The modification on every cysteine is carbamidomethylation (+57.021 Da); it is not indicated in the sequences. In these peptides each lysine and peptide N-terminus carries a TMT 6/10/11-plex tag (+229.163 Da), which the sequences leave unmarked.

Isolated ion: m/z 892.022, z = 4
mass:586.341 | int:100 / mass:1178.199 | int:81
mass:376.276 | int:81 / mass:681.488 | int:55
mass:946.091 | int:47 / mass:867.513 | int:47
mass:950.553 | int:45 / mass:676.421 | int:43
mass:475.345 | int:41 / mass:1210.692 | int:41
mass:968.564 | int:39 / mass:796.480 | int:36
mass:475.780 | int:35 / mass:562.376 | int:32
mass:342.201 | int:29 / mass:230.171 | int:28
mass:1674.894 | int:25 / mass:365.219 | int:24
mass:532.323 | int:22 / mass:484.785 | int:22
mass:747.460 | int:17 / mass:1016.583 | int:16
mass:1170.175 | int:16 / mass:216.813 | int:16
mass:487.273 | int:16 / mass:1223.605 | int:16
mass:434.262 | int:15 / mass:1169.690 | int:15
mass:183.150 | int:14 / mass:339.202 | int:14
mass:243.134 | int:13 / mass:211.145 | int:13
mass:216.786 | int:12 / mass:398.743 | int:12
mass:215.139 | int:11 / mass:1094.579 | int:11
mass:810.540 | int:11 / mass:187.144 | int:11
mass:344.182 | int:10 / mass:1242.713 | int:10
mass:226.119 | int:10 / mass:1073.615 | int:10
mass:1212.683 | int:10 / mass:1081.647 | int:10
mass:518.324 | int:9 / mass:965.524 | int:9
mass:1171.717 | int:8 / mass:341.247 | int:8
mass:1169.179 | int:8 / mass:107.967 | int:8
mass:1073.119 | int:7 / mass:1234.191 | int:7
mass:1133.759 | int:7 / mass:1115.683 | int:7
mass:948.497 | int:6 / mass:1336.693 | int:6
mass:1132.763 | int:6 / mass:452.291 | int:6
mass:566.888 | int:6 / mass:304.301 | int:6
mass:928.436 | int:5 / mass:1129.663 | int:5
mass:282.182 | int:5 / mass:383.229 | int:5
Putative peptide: QEVPLATLEPLLKPQLIEEW[Dioxidation]ANSVK
Estimated confidence: 0.90
Other candidates: none close
PTMs: dioxidation on W20
Molecular formula: C155[13C]12H273N34[15N]3O47
Calculated monoisotopic mass: 3564.0423 Da
Matched intensity: 78%
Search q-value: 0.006
Precursor neutral mass: 3564.059 Da
Order not fixed by the main ion series: Q1-E2, P4-L5, P14-L16
What each peak is:
ion	m/z
y1	376.276
y2	475.345
y3	562.376
y4	676.421
y5	747.460
y6	965.524
y7	1094.579
y8	1223.605
y9	1336.693
y12	1674.894
y13++	1016.583
y14++	1073.119
y15++	1129.663
y16++	1178.199
y17++	1242.713
b2	487.273
b3	586.341
b5	796.480
b6	867.513
b7	968.564
b8	1081.647
b9	1210.692
b13++	946.091
b17++	1171.717
y6-NH3	948.497
y16-H2O++	1169.179
y16-NH3++	1169.690
y17-NH3++	1234.191
b7-H2O	950.553
int. PL-CO	183.150
int. TL-CO	187.144
int. PL	211.145
int. TL	215.139
int. PQ	226.119
int. LE	243.134
int. PLA	282.182
int. PQL	339.202
int. TLE	344.182
int. PLAT	383.229
int. PQLI	452.291
int. PLLK	681.488
cleaved tag	230.171
y14++ 13C	1073.615

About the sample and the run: Source species: Rattus norvegicus. Sample conditions: material: adenohypophysis; multiplexed conditions: negative control and GnRH (gonadorelin) treated. Protein digestion was performed with trypsin. The mass spectrometer used was Q Exactive HF, with HCD as the fragmentation method.